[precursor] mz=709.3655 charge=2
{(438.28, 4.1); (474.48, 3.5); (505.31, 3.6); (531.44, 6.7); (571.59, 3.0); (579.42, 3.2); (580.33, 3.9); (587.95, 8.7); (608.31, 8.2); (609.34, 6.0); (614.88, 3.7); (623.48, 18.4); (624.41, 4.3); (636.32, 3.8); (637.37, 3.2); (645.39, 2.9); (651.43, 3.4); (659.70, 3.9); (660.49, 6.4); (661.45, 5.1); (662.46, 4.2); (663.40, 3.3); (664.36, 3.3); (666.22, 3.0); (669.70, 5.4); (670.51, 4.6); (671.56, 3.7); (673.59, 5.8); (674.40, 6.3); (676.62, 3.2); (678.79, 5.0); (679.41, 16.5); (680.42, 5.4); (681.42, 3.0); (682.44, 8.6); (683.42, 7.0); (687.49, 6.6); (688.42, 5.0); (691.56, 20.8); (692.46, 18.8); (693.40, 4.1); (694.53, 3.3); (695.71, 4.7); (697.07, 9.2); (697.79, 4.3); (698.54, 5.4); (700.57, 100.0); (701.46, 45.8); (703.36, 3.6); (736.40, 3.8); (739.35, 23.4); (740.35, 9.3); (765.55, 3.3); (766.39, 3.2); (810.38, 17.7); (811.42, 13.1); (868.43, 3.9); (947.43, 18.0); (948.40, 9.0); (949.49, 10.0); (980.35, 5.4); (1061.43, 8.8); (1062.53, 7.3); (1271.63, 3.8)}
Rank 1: ATALNHAGPFSGFK
ID confidence: secure, 99%
Formula: C65H96N18O18 | Calculated mass: 1416.7150 Da | Share of listed intensity explained: 49% | Cleavages seen: 9 of 13 | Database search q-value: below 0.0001 | Neutral mass: 1416.716 Da | Order not shown by the fragments: A1-T2, P9-F10, S11-F13
Assigned peaks: 438.28 y4, 682.44 y6, 739.35 y7, 810.38 y8, 947.43 y9, 1061.43 y10, 587.95 y11++, 623.48 y12++, 608.31 b6, 679.41 b7, 736.40 b8, 1271.63 b13, 664.36 y6-H2O, 580.33 a6, 700.57 precursor-H2O++, 680.42 b7 M+1, 740.35 y7 M+1, 948.40 y9 M+1, 1062.53 y10 M+1

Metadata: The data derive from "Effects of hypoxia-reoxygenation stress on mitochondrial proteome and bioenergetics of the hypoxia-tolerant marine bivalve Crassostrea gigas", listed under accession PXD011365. Derived from Magallana gigas. Conditions of this sample: material: gill mitochondria; extract: phosphoprotein-enriched mitochondrial proteins. The proteins underwent trypsin digestion. Low-resolution MS/MS; allow 0.5 m/z on fragment masses.